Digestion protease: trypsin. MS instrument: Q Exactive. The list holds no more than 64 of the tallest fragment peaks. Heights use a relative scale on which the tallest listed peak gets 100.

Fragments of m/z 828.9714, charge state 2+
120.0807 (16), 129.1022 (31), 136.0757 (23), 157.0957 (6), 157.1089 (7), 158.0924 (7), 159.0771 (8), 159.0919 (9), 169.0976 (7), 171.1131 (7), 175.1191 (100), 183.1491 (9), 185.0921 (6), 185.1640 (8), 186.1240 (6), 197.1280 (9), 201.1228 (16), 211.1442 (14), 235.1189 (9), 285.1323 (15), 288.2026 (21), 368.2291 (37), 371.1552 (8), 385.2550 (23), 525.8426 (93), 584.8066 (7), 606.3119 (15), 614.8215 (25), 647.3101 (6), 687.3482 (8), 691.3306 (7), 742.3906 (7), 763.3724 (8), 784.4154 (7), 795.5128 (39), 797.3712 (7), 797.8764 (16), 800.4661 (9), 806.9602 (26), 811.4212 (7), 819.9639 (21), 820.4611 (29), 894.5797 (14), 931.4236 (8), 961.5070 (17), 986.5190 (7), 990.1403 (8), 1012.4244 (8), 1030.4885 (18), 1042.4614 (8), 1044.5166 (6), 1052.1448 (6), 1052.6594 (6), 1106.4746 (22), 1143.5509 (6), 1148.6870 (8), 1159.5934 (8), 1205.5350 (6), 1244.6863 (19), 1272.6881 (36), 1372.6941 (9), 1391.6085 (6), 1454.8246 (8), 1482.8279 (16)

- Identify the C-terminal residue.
  That is arginine (R).

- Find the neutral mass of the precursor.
  First m/z − 1.00728, then × 2: 1655.928 Da.

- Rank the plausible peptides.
  YGATVDRVPTVIPLR, probability 99%

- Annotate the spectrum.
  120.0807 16 none
129.1022 31 none
136.0757 23 imm. Y
157.0957 6 none
157.1089 7 y1-H2O+
158.0924 7 y1-NH3+
159.0771 8 none
159.0919 9 none
169.0976 7 none
171.1131 7 none
175.1191 100 y1+
183.1491 9 int(IP-CO)
185.0921 6 none
185.1640 8 none
186.1240 6 none
197.1280 9 int(VP)
201.1228 16 int(TV)
211.1442 14 int(IP)
235.1189 9 none
285.1323 15 none
288.2026 21 y2+
368.2291 37 y3-NH3+
371.1552 8 none
385.2550 23 y3+
525.8426 93 y9++
584.8066 7 none
606.3119 15 none
614.8215 25 none
647.3101 6 none
687.3482 8 none
691.3306 7 none
742.3906 7 none
763.3724 8 b7+
784.4154 7 none
795.5128 39 y7+
797.3712 7 none
797.8764 16 none
800.4661 9 none
806.9602 26 none
811.4212 7 none
819.9639 21 parent-H2O++
820.4611 29 parent-NH3++
894.5797 14 y8+
931.4236 8 none
961.5070 17 none
986.5190 7 none
990.1403 8 none
1012.4244 8 none
1030.4885 18 none
1042.4614 8 none
1044.5166 6 none
1052.1448 6 none
1052.6594 6 none
1106.4746 22 none
1143.5509 6 none
1148.6870 8 y10-NH3+
1159.5934 8 none
1205.5350 6 none
1244.6863 19 none
1272.6881 36 b12+
1372.6941 9 none
1391.6085 6 none
1454.8246 8 none
1482.8279 16 b14+

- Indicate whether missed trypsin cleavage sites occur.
  The enzyme failed to cut after R7, giving a count of 1.